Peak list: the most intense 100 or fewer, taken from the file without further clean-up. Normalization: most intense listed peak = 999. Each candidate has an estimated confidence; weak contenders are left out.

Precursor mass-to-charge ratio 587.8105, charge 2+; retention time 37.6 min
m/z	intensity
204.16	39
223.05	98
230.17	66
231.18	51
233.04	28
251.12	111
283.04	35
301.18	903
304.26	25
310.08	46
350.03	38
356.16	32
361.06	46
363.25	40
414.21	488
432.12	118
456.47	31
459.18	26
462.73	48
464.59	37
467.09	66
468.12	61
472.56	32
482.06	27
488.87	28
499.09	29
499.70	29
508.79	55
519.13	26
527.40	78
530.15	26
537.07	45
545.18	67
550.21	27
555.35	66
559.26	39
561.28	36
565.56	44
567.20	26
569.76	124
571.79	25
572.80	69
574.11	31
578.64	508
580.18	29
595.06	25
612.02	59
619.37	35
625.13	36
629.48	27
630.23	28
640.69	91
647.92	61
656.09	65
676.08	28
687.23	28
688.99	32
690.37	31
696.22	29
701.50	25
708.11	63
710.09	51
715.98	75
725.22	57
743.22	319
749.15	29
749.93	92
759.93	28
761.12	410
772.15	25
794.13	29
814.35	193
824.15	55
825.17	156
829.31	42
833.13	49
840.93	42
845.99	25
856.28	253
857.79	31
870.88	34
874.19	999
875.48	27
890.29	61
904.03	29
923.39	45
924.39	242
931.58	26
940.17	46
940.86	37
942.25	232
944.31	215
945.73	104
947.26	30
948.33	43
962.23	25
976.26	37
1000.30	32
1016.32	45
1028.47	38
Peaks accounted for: y2+ at 204.16, y3+ at 301.18, y4+ at 414.21, y5+ at 527.40, y7+ at 743.22, y8+ at 814.35, y9+ at 945.73, b3+ at 230.17, b4+ at 361.06, b5+ at 432.12, b6+ at 519.13, b8+ at 761.12, b9+ at 874.19, b11+ at 1028.47, b7-H2O+ at 630.23, b9-H2O+ at 856.28, parent-H2O++ at 578.64
Leading candidate: SAAMASEILPGK (prob. 99%)
Modified residues: none
Precursor error: +0.1 ppm
Matched intensity: 52%
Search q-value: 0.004
Observed mass: 1173.606 Da

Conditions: The proteins had been digested by trypsin. The mass spectrometer used was Orbitrap Fusion Lumos, with CID as the fragmentation method. MS2 resolution: low (0.5 m/z tolerance).